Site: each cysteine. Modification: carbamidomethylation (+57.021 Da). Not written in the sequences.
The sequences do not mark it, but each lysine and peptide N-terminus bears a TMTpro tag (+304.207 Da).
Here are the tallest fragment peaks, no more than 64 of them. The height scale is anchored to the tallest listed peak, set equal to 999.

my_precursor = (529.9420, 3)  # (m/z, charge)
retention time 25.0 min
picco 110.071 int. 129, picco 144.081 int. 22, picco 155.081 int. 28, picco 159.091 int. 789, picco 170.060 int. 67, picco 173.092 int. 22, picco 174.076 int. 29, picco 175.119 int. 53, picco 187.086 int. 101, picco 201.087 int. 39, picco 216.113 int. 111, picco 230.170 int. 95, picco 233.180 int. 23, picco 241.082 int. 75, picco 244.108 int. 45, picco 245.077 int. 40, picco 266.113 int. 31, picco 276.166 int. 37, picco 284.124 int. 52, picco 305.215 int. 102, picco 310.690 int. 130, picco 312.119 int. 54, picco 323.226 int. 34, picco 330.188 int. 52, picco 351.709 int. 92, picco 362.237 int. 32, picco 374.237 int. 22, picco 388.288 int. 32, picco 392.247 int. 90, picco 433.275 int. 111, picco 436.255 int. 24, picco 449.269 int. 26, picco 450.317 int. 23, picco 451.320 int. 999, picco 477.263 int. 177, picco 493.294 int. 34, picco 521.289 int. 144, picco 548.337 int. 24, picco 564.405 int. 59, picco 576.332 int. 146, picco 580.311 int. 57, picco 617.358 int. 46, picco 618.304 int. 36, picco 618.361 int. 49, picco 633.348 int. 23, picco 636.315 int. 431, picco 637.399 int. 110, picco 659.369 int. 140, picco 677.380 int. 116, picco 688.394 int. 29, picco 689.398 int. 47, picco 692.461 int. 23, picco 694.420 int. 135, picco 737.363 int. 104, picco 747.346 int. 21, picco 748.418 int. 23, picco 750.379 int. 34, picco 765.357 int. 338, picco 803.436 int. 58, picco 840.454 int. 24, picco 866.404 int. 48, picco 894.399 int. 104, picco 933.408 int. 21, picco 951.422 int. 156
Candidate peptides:
1) SEDEEGWK 0.99
Molecular formula: C57[13C]14H108N12[15N]4O24
Precursor mass error: -2.0 ppm
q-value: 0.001
Source protein: Gem-associated protein 2 (GEMIN2, O14893)
Protein's organism: Homo sapiens
Observed mass: 1586.804 Da
Ion assignments:
- 451.320: y1
- 637.399: y2
- 694.420: y3
- 392.247: b1
- 521.289: b2
- 636.315: b3
- 765.357: b4
- 894.399: b5
- 951.422: b6
- 310.690: y2-NH3++
- 618.304: b3-H2O
- 747.346: b4-H2O
- 933.408: b6-H2O
- 493.294: a2
- 737.363: a4
- 866.404: a5
- 216.113: int GW-CO
- 244.108: int GW
- 245.077: int ED
- 159.091: immonium W
- 305.215: tag ion

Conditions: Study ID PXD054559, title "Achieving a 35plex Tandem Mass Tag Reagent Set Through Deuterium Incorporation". Organism of origin: Homo sapiens. Recorded for this sample: material: cells. Proteolysis: trypsin. The data were collected using HCD fragmentation.